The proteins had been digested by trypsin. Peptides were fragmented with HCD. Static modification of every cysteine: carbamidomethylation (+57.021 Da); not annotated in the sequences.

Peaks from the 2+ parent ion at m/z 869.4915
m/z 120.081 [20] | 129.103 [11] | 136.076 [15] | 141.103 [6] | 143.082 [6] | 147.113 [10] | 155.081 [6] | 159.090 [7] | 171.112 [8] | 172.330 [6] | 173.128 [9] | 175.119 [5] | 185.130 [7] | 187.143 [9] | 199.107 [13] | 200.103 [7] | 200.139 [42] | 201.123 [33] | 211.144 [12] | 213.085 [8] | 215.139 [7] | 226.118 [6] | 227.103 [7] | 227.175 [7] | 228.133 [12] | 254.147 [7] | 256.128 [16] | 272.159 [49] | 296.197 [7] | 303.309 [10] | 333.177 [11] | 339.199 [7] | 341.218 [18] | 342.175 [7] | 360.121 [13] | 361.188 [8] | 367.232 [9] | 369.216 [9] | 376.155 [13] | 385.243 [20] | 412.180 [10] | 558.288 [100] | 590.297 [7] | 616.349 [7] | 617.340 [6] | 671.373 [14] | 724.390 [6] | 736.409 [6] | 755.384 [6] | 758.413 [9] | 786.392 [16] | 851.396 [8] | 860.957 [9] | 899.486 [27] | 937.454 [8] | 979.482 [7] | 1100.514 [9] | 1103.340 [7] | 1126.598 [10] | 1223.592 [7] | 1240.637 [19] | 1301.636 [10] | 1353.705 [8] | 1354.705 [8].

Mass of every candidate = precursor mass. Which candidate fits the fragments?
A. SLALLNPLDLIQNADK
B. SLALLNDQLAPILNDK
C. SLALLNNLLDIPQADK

C, sequence SLALLNNLLDIPQADK. b and y ion matches: 7 for A, 6 for B and 11 for C.

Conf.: confident
Annotated peaks: 129.103: y_1-H2O | 147.113: y_1 | 173.128: a_2 | 185.130: int(LA) | 200.103: int(QA) | 200.139: int(LN-CO) | 201.123: b_2 | 211.144: int(IP) | 226.118: int(PQ) | 227.175: int(LL) | 228.133: int(LN) | 254.147: b_3-H2O | 272.159: b_3 | 333.177: y_3 | 339.199: int(IPQ) | 341.218: int(LLN) | 342.175: int(LNN) | 367.232: b_4-H2O | 385.243: b_4 | 412.180: int(PQAD) | 558.288: y_5 | 671.373: y_6 | 786.392: y_7 | 899.486: y_8 | 1126.598: y_10 | 1240.637: y_11